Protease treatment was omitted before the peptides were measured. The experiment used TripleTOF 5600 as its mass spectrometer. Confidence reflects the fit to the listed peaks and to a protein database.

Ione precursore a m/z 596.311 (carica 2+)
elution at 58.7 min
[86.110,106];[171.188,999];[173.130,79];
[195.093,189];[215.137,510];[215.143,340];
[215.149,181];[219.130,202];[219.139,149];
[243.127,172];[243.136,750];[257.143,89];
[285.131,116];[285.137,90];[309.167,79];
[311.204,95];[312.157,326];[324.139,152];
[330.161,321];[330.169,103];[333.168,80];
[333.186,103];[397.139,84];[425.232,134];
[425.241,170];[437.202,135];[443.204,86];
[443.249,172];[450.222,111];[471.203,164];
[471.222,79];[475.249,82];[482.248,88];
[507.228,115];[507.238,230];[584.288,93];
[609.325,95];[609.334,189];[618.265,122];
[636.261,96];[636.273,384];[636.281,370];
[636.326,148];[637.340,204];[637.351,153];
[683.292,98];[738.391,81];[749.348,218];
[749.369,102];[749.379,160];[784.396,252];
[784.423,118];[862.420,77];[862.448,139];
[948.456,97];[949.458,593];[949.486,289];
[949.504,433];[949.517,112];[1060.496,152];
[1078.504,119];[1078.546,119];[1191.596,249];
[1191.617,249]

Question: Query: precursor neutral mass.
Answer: 1190.607 Da. Working: subtract the proton mass 1.00728 from the m/z, then multiply by 2.

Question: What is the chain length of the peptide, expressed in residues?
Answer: 10 residues long.

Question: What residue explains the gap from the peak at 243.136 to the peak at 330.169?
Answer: The interval measures 87.033 and matches serine (S), residue mass 87.032.

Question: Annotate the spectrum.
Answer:
450.222 → y3 +HFF
507.238 → y4 +G
636.281 → y5 +E
749.369 → y6 +I
862.448 → y7 +L
949.486 → y8 +S
475.249 → y8(2+)
1078.546 → y9 +E
243.136 → b2 +IE
330.169 → b3 +S
443.249 → b4 +L
618.265 → y5-18
312.157 → b3-18
425.241 → b4-18
215.137 → a2
1191.617 → precursor
471.203 → int(EGHF)

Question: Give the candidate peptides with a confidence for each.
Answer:
#1 IESLIEGHFF (0.99)

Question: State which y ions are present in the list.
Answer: y3, y4, y5, y6, y7, y8 and y9.